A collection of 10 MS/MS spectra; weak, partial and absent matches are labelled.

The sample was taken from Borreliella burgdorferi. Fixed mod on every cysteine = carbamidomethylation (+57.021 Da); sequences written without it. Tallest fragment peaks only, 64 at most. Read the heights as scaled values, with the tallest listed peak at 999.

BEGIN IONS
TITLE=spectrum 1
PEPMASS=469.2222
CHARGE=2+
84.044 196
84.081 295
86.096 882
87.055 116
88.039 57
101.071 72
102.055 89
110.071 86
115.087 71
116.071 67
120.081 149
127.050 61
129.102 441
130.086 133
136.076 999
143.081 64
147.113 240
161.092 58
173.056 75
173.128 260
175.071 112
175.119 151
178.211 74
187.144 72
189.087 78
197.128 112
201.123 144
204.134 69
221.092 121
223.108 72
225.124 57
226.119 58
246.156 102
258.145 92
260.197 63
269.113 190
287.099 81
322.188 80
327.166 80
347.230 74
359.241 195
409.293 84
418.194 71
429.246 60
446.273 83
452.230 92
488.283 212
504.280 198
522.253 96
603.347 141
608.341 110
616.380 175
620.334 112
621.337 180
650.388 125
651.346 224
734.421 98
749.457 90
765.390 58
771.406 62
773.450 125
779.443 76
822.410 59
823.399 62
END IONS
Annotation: 175.119 is y1+ +R; 246.156 is y2+ +A; 359.241 is y3+ +I; 488.283 is y4+ +E; 651.346 is y5+ +Y; 765.390 is y6+ +N; 822.410 is y7+ +G; 173.056 is b2+ +N[Deamidated]G; 287.099 is b3+ +N; 88.039 is a1+; 84.044 is imm E-H2O; 86.096 is imm L/I; 87.055 is imm N; 102.055 is imm E; 136.076 is imm Y
Sequence: N[Deamidated]GNYEIAR
How sure: 99%
Mods: deamidation on N1 | Formula: C39H60N12O15 | Mass error: -0.3 ppm | Cleavages seen: 7 of 7 | Observed mass: 936.430 Da

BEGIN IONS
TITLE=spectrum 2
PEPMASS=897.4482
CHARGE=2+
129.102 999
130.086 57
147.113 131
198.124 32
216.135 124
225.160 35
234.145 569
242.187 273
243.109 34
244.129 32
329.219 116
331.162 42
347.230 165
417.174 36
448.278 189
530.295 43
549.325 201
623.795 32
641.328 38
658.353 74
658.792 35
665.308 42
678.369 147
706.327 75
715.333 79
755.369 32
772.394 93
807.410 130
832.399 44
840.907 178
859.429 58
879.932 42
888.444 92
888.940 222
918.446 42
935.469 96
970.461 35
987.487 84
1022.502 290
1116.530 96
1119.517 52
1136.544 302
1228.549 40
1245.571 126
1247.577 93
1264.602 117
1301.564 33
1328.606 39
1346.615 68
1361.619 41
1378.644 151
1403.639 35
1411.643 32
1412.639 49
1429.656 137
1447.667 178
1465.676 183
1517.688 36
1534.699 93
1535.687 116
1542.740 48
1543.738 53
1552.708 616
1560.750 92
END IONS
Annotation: none made
Sequence: no peptide assigned
Observed mass: 1792.882 Da

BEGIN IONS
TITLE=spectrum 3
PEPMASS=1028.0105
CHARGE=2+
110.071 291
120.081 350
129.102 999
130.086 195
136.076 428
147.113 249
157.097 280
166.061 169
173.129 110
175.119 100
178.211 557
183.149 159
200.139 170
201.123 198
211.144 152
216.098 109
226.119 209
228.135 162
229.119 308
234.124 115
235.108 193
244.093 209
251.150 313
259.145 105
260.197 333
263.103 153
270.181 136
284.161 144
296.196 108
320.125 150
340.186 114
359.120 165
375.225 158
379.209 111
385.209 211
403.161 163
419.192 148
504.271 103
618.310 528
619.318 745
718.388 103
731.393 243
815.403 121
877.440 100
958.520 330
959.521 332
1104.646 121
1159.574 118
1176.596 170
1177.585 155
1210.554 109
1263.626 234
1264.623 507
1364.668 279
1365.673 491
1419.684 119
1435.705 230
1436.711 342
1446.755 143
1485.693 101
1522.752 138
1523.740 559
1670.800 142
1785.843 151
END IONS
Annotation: none made
Sequence: no confident match
Observed mass: 2054.006 Da

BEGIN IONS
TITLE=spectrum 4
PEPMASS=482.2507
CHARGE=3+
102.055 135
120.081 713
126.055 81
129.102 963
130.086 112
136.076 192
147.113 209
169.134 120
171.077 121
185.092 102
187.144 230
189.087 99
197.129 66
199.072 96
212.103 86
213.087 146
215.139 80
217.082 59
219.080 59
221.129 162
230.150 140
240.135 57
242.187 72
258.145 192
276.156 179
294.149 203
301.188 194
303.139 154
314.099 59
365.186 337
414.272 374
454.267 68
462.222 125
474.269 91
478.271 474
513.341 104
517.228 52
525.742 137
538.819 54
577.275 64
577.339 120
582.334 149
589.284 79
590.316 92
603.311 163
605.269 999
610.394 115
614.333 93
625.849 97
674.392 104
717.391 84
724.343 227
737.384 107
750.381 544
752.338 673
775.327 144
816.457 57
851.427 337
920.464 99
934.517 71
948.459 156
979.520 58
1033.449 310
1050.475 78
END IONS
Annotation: 147.113 is y1+ +K; 294.149 is y2+ +M[Oxidation]; 365.186 is y3+ +A; 478.271 is y4+ +I; 577.339 is y5+ +V; 674.392 is y6+ +P; 614.333 is y10++; 217.082 is b2+ +ES; 129.102 is y1-H2O+; 130.086 is y1-NH3+; 230.150 is y2-CH4SO+; 301.188 is y3-CH4SO+; 414.272 is y4-CH4SO+; 513.341 is y5-CH4SO+; 610.394 is y6-CH4SO+; 582.334 is y10-CH4SO++; 199.072 is b2-H2O+; 605.269 is b5-H2O+; 303.139 is b5-H2O++; 752.338 is b6-H2O+; 948.459 is b8-H2O+; 102.055 is a1+; 189.087 is a2+; 169.134 is int(PV-CO); 197.129 is int(PV); 219.080 is int(AM[Oxidation]); 120.081 is imm F; 136.076 is imm Y
Sequence: ESSYRFPVIAM[Oxidation]K isolated at M+1
How sure: 99%
Mods: oxidation on M11 | Formula: C65H102N16O19S | Cleavages seen: 7 of 11 | Observed mass: 1443.730 Da (M+1 peak)

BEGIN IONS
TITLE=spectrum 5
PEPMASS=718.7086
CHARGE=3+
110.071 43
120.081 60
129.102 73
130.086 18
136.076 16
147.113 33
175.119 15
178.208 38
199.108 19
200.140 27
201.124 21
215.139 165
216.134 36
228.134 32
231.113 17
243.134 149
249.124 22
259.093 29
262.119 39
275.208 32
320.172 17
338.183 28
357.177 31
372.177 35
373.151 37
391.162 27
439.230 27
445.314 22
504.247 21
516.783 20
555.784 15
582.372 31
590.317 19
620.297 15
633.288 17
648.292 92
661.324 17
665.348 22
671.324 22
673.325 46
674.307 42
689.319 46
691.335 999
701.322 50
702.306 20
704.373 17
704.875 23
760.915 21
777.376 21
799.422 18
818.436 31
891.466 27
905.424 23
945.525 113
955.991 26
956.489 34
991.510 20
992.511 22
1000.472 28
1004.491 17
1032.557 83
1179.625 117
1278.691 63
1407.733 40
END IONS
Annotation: 147.113 is y1+ +K; 275.208 is y2+ +K; 445.314 is y4+ +AV; 582.372 is y5+ +H; 945.525 is y8+ +PEH; 1032.557 is y9+ +S; 516.783 is y9++; 1179.625 is y10+ +F; 590.317 is y10++; 1278.691 is y11+ +V; 1407.733 is y12+ +E; 704.373 is y12++; 760.915 is y13++ +L; 891.466 is y15++ +FN; 955.991 is y16++ +E; 243.134 is b2+ +LE; 372.177 is b3+ +E; 633.288 is b5+ +FN; 129.102 is y1-H2O+; 130.086 is y1-NH3+; 215.139 is a2+; 357.177 is int(NLE); 373.151 is int(EFN-H2O); 391.162 is int(EFN); 504.247 is int(EFNL); 671.324 is int(PEHHAV); 110.071 is imm H; 120.081 is imm F; 704.875 is y12++ iso1; 956.489 is y16++ iso1
Sequence: LEEFNLEVFSPEHHAVKK isolated at M+1
How sure: 90%
Mods: none | Formula: C99H149N25O29 | Cleavages seen: 12 of 17 | Observed mass: 2153.104 Da (M+1 peak)

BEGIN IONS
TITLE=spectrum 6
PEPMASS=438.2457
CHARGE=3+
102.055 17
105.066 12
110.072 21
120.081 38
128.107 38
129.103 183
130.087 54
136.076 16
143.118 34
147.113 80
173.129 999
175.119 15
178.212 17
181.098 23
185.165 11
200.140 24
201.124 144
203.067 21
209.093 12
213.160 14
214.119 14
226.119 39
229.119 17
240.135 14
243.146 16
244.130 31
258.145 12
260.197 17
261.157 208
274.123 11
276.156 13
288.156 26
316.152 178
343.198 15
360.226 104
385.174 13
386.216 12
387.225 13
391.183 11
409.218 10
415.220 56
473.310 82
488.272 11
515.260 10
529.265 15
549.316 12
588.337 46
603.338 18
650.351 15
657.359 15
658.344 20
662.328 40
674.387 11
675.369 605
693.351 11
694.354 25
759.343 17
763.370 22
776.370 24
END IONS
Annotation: 147.113 is y1+ +K; 261.157 is y2+ +N; 360.226 is y3+ +V; 201.124 is b2+ +SI; 316.152 is b3+ +N[Deamidated]; 415.220 is b4+ +V; 129.103 is y1-H2O+; 130.087 is y1-NH3+; 243.146 is y2-H2O+; 244.130 is y2-NH3+; 343.198 is y3-NH3+; 173.129 is a2+; 288.156 is a3+; 387.225 is a4+; 214.119 is int(VN); 229.119 is int(IN[Deamidated]); 120.081 is imm F; 136.076 is imm Y
Sequence: SIN[Deamidated]VYVFKVNK isolated at M+1
How sure: 90%
Mods: deamidation on N3 | Formula: C62H98N14O17 | Cleavages seen: 6 of 10 | Observed mass: 1311.715 Da (M+1 peak)

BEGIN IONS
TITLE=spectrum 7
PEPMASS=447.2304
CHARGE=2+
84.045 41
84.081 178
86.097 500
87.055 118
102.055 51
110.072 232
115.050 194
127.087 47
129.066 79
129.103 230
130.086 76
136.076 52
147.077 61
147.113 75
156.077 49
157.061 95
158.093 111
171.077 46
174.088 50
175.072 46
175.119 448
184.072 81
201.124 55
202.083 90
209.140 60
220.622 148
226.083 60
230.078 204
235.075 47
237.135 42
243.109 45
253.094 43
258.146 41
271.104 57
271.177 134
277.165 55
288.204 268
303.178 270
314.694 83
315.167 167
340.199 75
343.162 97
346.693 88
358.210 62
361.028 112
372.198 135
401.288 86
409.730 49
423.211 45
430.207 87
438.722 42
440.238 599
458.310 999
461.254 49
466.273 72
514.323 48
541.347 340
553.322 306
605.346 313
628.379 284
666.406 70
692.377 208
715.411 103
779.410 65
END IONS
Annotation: none made
Sequence: no confident match
Observed mass: 892.446 Da

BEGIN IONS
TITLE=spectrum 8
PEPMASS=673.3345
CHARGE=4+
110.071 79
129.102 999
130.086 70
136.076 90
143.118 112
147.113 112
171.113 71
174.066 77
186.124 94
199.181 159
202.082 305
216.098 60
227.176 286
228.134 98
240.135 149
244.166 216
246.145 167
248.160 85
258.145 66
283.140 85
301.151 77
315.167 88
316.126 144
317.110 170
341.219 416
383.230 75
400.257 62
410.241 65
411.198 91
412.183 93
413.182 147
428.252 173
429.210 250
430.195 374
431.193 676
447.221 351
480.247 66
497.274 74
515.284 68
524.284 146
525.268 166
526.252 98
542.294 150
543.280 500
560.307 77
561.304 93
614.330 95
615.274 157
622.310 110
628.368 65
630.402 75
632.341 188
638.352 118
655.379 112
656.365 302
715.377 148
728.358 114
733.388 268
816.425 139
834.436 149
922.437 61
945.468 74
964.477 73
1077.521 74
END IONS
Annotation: none made
Sequence: none found
Observed mass: 2689.309 Da

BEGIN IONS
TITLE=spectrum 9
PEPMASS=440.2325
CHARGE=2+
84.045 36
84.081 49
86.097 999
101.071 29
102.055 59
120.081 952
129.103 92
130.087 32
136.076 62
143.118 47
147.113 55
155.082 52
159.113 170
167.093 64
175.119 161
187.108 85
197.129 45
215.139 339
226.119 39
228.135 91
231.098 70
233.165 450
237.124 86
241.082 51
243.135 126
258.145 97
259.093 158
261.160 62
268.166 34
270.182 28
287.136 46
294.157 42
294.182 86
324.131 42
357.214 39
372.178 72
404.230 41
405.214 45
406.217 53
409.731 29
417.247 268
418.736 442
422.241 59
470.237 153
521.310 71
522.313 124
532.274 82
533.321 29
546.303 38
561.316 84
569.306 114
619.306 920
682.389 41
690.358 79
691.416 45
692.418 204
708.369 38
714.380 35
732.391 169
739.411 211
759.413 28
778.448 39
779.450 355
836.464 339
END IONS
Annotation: 175.119 is y1+ +R; 417.247 is y3+ +LE; 532.274 is y4+ +N[Deamidated]; 619.306 is y5+ +S; 732.391 is y6+ +I; 261.160 is b2+ +FI; 287.136 is y2-NH3+; 714.380 is y6-H2O+; 233.165 is a2+; 215.139 is int(LE-CO); 243.135 is int(LE); 84.045 is imm E-H2O; 86.097 is imm L/I; 102.055 is imm E; 120.081 is imm F
Sequence: FISN[Deamidated]LER
How sure: 99%
Mods: deamidation on N4 | Formula: C39H62N10O13 | Mass error: +0.8 ppm | Cleavages seen: 5 of 6 | Observed mass: 878.450 Da

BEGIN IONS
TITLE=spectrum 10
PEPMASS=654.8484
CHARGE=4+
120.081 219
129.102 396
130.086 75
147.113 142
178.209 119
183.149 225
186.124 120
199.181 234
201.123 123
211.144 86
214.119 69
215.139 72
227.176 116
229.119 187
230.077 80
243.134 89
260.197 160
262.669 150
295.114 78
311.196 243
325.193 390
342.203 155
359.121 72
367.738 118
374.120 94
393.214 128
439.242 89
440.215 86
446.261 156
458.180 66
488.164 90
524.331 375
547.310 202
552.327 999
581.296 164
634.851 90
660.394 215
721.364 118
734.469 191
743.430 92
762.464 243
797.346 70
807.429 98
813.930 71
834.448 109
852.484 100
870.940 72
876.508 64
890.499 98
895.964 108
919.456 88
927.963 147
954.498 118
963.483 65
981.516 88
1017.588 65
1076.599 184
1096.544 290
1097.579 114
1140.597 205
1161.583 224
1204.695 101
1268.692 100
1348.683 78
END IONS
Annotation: 147.113 is y1+ +K; 260.197 is y2+ +I; 446.261 is y4+ +GE; 547.310 is y5+ +T; 660.394 is y6+ +L; 807.429 is y7+ +M[Oxidation]; 954.498 is y8+ +F; 1140.597 is y10+ +SV; 1268.692 is y11+ +K; 634.851 is y11++; 870.940 is y15++; 927.963 is y16++ +N; 439.242 is b4+; 552.327 is b5+ +I; 325.193 is b6++ +P; 762.464 is b7+ +I; 876.508 is b8+ +N; 1348.683 is b12+; 129.102 is y1-H2O+; 130.086 is y1-NH3+; 743.430 is y7-CH4SO+; 890.499 is y8-CH4SO+; 1076.599 is y10-CH4SO+; 1204.695 is y11-CH4SO+; 895.964 is y16-CH4SO++; 919.456 is y16-NH3++; 524.331 is a5+; 734.469 is a7+; 183.149 is int(PI-CO); 201.123 is int(EV-CO); 211.144 is int(PI); 215.139 is int(LT); 229.119 is int(EV); 230.077 is int(ND); 243.134 is int(EI); 295.114 is int(FM[Oxidation]); 359.121 is int(NDE); 374.120 is int(DEE); 440.215 is int(PIND); 488.164 is int(NDEE); 120.081 is imm F
Sequence: GQRPIPINDEEVKSVFM[Oxidation]LTGEIK
How sure: 99%
Mods: oxidation on M17 | Formula: C115H190N30O37S | Mass error: +0.6 ppm | Cleavages seen: 14 of 22 | Observed mass: 2615.364 Da